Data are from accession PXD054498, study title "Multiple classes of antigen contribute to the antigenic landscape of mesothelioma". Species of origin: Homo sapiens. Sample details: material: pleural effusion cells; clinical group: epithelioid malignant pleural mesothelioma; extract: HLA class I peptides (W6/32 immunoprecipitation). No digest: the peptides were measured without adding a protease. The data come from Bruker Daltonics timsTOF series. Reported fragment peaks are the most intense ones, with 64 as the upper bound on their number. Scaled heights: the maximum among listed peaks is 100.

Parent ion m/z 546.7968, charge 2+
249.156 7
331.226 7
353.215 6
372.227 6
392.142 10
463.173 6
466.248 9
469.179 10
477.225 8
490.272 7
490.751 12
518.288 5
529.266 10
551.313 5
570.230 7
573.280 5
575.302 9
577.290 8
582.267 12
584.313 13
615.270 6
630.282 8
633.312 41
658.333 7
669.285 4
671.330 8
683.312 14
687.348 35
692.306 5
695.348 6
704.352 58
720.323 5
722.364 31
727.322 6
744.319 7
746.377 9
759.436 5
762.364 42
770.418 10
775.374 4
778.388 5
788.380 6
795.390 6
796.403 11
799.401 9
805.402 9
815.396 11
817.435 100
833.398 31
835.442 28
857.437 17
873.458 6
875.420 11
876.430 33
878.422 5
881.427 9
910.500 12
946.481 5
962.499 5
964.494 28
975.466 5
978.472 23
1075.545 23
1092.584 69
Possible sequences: {"KEIFEDAKL": 0.99}
Explained intensity: 48%; Cleavages seen: 6 of 8; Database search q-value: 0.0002; Protein: Collectin-12 (COLEC12, Q5KU26); Taxon: Homo sapiens; Measured neutral mass: 1091.579 Da
Ion assignments: 331.226 = y3, 353.215 = b3-H2O, 392.142 = FED internal, 463.173 = FEDA internal, 518.288 = b4, 575.302 = y5, 704.352 = y6-H2O, 722.364 = y6, 762.364 = b6, 805.402 = a7, 815.396 = b7-H2O, 817.435 = y7-H2O, 833.398 = b7, 835.442 = y7, 946.481 = y8-H2O, 964.494 = y8, 1092.584 = precursor